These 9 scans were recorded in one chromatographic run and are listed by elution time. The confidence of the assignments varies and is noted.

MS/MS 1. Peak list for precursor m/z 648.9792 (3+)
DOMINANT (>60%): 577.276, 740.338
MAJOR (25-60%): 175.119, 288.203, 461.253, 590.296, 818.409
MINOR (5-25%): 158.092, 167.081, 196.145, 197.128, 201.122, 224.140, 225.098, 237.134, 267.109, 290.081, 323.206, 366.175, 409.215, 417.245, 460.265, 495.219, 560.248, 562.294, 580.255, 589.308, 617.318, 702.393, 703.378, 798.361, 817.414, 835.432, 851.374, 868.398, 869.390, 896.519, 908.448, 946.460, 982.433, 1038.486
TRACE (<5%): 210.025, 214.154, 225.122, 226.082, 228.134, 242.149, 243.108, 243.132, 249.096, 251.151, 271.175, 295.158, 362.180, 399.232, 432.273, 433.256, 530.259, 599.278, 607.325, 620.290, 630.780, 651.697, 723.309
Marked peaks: y1 (175.119); y2 (288.203); y3 (417.245); y4 (577.276); y5 (740.338); y6 (868.398); y7 (982.433); b2 (242.149); b5 (607.325); b7 (835.432); y1-17 (158.092); y2-17 (271.175); y3-18 (399.232); y4-17 (560.248); y5-17 (723.309); y6-17 (851.374); b2-18 (224.140); b2-17 (225.122); b3-18 (323.206); b4-18 (460.265); b4-17 (461.253); b5-18 (589.308); b5-17 (590.296); b5-18^2 (295.158); b6-18 (702.393); b6-17 (703.378); b7-18 (817.414); b7-17 (818.409); b7-18^2 (409.215); b8-17 (946.460); b9-18^2 (530.259); a2 (214.154); internal VH (237.134); internal QN (243.108); internal EL (243.132); internal HE-18 (249.096); internal HE (267.109); internal C[+57.0215]E (290.081); internal VHE (366.175); internal HELD (495.219)
Candidate peptides:
#1 QLVHELDQNQYC[+57.0215]ELR: 99%

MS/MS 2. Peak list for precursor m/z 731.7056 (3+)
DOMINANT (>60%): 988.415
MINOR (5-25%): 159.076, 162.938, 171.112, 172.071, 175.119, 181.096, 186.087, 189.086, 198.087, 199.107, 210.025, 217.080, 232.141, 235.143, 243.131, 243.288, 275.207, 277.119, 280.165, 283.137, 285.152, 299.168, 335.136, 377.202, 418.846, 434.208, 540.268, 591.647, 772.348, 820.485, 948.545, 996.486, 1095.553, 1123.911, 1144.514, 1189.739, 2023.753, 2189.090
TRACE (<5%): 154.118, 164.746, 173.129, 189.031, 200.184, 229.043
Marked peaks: y2 (275.207); y7 (820.485); y9 (948.545); b2 (217.080); b8 (988.415); b10 (1144.514); b15^2 (772.348); a2 (189.086); internal GAG (186.087); internal GAGL (299.168)
Candidate peptides:
#1 TDELREEDVGTGAGLFEVKK: 90%

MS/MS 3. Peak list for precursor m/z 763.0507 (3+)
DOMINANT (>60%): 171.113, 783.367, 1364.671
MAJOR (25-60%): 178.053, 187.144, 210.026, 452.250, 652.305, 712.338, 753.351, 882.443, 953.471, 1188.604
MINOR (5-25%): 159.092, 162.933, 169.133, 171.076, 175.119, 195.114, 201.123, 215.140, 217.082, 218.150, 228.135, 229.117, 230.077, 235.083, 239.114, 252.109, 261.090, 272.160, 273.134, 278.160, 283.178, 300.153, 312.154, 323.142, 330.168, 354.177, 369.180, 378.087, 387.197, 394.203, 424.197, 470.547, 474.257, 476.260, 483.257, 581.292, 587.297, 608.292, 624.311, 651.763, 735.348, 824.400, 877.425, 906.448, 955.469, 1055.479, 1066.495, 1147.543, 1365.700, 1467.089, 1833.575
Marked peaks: y2 (218.150); y4 (452.250); y5 (581.292); y6 (712.338); y7 (783.367); y8 (882.443); y9 (953.471); y13 (1364.671); b2 (171.113); b3 (272.160); y2-17 (201.123); b4-18 (369.180); b9-17 (906.448); b12-17 (1188.604); internal TD (217.082); internal DL (229.117); internal HT (239.114); internal NH (252.109); internal ME (261.090); internal PGK (283.178); internal DLA (300.153); internal TDL-18 (312.154); internal TDL (330.168); internal PGKEA (483.257)
Candidate peptides:
#1 AVTDLANHTPGKEAVAMESFAK: 90%

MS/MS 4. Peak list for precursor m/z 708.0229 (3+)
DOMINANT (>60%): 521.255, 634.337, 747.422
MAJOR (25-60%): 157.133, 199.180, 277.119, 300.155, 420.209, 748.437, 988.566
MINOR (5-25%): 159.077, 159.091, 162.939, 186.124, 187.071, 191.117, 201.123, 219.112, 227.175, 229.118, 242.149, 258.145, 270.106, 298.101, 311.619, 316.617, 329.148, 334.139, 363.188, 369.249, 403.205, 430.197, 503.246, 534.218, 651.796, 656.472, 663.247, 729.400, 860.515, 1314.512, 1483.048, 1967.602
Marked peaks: y3 (363.188); y4 (420.209); y5 (521.255); y6 (634.337); y7 (747.422); y8 (860.515); y10 (988.566); b3 (300.155); y2-18 (258.145); y5-18 (503.246); a2 (157.133); internal TG (159.077); internal DA (187.071); internal AF-28 (191.117); internal II-28 (199.180); internal LD-28 (201.123); internal AF (219.112); internal II (227.175); internal LD (229.118); internal GAI (242.149); internal FE (277.119); internal DAF (334.139)
Candidate peptides:
#1 ALDAFEADSDVGAIIITGSEK: 90%

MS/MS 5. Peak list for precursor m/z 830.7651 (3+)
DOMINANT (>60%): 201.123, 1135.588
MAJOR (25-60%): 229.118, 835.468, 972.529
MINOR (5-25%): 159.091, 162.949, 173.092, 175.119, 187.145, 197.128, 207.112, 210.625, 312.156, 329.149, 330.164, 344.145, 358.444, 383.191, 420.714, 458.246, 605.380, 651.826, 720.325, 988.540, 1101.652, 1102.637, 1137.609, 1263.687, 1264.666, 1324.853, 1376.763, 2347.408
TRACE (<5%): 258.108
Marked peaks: y1 (175.119); y5 (605.380); y7 (835.468); y8 (972.529); y9 (1135.588); y10 (1263.687); y11 (1376.763); b2 (229.118); b3 (330.164); b3-18 (312.156); b4-18 (383.191); a2 (201.123); internal TA (173.092); internal EQ (258.108); internal LDD (344.145)
Candidate peptides:
#1 DLTAEQLDDILKYHTEIVFAR: 90%

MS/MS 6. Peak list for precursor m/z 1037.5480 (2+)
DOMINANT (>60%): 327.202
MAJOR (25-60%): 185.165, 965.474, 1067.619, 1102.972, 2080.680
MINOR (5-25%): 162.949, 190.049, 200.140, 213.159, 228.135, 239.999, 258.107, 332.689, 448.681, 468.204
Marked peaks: y9 (965.474); b2 (213.159); b3 (327.202); a2 (185.165); internal IN-28 (200.140); internal IN (228.135); internal QE (258.107)
Candidate peptides:
#1 VINLQELDAIISTETDATK: 60%
#2 none of these: 40%

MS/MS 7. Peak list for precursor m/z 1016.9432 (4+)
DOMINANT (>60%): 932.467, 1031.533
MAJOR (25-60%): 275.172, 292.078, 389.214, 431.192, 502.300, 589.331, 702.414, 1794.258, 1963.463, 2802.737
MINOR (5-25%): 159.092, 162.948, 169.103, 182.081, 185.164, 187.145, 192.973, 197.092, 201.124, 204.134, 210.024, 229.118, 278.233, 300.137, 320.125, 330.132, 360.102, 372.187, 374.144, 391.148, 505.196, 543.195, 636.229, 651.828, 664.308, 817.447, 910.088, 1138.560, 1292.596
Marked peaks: y2 (204.134); y3 (275.172); y4 (389.214); y5 (502.300); y6 (589.331); y7 (702.414); y8 (817.447); y9 (932.467); y10 (1031.533); b2 (292.078); b3 (391.148); b5 (636.229); y4-17 (372.187); internal LS (201.124); internal LD (229.118); internal FGD (320.125); internal VDD (330.132); imm(W) (159.092)
Candidate peptides:
#1 MC[+57.0215]VNMEWGAFGDNGC[+57.0215]LDDIRTQYDNAVDDLSLNAGK: 90%

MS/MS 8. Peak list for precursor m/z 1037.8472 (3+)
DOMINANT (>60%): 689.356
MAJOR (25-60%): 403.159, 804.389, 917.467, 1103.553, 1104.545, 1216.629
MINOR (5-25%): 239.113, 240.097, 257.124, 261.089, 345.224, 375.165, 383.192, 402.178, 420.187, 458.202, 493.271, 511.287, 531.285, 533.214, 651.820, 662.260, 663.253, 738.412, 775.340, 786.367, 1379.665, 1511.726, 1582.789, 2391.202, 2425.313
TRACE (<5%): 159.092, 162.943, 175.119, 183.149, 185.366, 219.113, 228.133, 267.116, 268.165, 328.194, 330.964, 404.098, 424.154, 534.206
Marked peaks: y1 (175.119); y3 (345.224); y5 (531.285); y7 (689.356); y8 (804.389); y9 (917.467); y10 (1103.553); y11 (1216.629); y3-17 (328.194); y8-18 (786.367); internal VQ (228.133); imm(W) (159.092)
Candidate peptides:
#1 QMYLELPQGDKVQAMYIWIDGTGEGLR: 90%

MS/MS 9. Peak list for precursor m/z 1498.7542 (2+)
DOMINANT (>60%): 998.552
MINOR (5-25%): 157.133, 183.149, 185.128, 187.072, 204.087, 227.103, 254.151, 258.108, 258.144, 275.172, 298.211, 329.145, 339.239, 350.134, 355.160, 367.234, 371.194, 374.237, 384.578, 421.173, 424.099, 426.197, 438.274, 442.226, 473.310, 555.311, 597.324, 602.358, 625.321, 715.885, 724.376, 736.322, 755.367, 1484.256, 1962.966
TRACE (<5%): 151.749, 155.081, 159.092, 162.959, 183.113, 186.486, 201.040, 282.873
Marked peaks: y2 (275.172); y3 (374.237); y4 (473.310); y5 (602.358); y9 (998.552); b2 (185.128); b3 (298.211); b6 (555.311); y2-17 (258.144); y17-17 (1962.966); a2 (157.133); internal GP (155.081); internal GE (187.072); internal PE (227.103); internal VGP (254.151); internal EQ (258.108); internal EQA (329.145); internal GEY (350.134); internal PEQ (355.160); internal VGPI (367.234); internal LAGE (371.194); internal AGEY (421.173); internal PEQA (426.197)
Candidate peptides:
#1 AILAGEYDALPEQAFYM[+15.9949]VGPIEEVVQK: 90%

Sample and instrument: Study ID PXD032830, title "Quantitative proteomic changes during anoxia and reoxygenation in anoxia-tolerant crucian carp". The study asks how the proteome of the anoxia-tolerant crucian carp responds to anoxia and reoxygenation. Brain, heart and liver from fish kept in normoxia, five days of anoxia, or five days of anoxia plus one day of reoxygenation (six fish per group) were analysed by label-free proteomics. Sample details: organism: Carassius carassius. The protease used was trypsin. Instrument: Q Exactive.